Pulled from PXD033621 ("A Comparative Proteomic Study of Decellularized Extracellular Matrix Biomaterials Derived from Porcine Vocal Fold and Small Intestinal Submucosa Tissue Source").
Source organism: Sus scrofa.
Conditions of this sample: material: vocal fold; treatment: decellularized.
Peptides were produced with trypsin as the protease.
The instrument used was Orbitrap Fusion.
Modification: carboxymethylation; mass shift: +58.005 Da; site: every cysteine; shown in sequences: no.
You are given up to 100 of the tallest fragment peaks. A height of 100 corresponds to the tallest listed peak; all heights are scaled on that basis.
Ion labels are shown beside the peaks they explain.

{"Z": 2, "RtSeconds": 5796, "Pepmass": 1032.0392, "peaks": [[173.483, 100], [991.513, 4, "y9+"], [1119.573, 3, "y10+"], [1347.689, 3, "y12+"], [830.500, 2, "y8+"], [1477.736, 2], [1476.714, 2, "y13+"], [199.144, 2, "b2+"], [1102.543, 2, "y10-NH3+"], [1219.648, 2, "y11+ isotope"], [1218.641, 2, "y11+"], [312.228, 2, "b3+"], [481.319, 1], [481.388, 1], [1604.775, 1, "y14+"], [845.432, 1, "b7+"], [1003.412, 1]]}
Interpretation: VVIFQEEVQCPTSLSVVK 99%
PTMs: only the fixed ones | Theoretical neutral mass: 2062.0656 Da | Intensity explained: 19% | Cleavages seen: 9 of 17 | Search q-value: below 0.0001 | Measured neutral mass: 2062.064 Da | Stretches of unproven order: P11-K18